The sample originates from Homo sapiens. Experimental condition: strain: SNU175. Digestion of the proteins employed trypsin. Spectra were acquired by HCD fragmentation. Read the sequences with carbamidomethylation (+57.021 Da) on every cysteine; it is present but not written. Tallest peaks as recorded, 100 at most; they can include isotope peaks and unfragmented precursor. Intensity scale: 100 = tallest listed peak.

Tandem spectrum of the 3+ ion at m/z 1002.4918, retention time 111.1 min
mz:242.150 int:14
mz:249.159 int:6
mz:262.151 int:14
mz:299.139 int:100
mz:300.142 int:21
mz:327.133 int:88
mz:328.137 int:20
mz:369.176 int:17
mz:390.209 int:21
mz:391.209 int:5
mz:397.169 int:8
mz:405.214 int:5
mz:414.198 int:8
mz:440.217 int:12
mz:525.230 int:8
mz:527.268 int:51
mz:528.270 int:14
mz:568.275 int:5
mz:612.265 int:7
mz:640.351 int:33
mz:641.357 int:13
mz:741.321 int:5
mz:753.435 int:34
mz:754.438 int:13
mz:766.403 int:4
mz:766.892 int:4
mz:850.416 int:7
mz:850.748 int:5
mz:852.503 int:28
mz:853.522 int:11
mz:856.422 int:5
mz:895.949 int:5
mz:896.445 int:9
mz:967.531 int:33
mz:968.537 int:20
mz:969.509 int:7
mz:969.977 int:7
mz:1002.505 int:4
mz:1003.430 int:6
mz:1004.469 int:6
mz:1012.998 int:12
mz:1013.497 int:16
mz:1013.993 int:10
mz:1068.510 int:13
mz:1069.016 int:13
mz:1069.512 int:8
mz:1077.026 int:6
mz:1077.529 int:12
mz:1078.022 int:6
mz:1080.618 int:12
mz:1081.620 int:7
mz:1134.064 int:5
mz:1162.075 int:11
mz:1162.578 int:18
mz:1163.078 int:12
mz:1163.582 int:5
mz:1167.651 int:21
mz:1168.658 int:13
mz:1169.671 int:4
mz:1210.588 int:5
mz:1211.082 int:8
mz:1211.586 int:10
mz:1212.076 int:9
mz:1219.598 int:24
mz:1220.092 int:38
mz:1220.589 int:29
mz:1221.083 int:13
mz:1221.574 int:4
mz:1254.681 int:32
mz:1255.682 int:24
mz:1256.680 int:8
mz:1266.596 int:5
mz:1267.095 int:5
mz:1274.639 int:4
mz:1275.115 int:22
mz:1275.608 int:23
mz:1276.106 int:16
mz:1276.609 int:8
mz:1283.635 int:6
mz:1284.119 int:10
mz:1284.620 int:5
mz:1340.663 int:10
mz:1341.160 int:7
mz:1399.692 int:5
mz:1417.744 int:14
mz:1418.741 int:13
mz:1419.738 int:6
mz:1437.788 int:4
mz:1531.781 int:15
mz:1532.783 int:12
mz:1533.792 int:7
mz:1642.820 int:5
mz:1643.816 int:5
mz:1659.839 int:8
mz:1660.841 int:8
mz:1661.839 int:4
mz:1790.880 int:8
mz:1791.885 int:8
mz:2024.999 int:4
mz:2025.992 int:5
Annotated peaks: 262.151: y2 +SR, 390.209: y3 +Q, 527.268: y4 +H, 640.351: y5 +L, 753.435: y6 +L, 852.503: y7 +V, 967.531: y8 +D, 1080.618: y9 +I, 1167.651: y10 +S, 1254.681: y11 +S, 1417.744: y12 +Y, 1531.781: y13 +N, 766.403: y13++, 1659.839: y14 +Q, 1790.880: y15 +M, 895.949: y15++, 2024.999: y17 +SF, 1012.998: y17++, 1077.026: y18++ +Q, 1162.075: y20++ +GI, 1219.598: y21++ +N[Deamidated], 1283.635: y22++ +Q, 327.133: b2 +YY, 440.217: b3 +I, 568.275: b4 +Q, 1068.510: b9, 1642.820: y14-NH3, 1004.469: y17-NH3++, 1210.588: y21-H2O++, 1211.082: y21-NH3++, 1275.115: y22-NH3++, 299.139: a2, 242.150: internal-IQ, 405.214: internal-YIQ, 414.198: internal-IQN[Deamidated]G, 300.142: a2 isotope, 328.137: b2 isotope, 391.209: y3 isotope, 528.270: y4 isotope, 641.357: y5 isotope, 754.438: y6 isotope, 896.445: y15++ isotope, 968.537: y8 isotope, 1013.497: y17++ isotope, 1013.993: y17++ 2nd isotope, 1069.512: b9 isotope, 1077.529: y18++ isotope, 1078.022: y18++ 2nd isotope, 1081.620: y9 isotope, 1162.578: y20++ isotope, 1163.078: y20++ 2nd isotope, 1163.582: y20++ 3rd isotope, 1168.658: y10 isotope, 1169.671: y10 2nd isotope, 1211.586: y21-NH3++ isotope, 1220.092: y21++ isotope, 1220.589: y21++ 2nd isotope, 1221.083: y21++ 3rd isotope, 1255.682: y11 isotope, 1256.680: y11 2nd isotope, 1275.608: y22-NH3++ isotope, 1276.106: y22-NH3++ 2nd isotope, 1276.609: y22-NH3++ 3rd isotope, 1418.741: y12 isotope, 1419.738: y12 2nd isotope, 1532.783: y13 isotope, 1533.792: y13 2nd isotope, 1643.816: y14-NH3 isotope, 1660.841: y14 isotope, 1661.839: y14 2nd isotope, 1791.885: y15 isotope, 2025.992: y17 isotope
Assignment: YYIQN[Deamidated]GIQSFMQNYSSIDVLLHQSR - 95%
PTMs: deamidation on N5; Elemental formula: C134H201N35O42S; Theoretical neutral mass: 3004.4389 Da; Backbone bonds with an ion: 21 of 24; Residues whose order the peaks leave open: G6-I7, S24-R25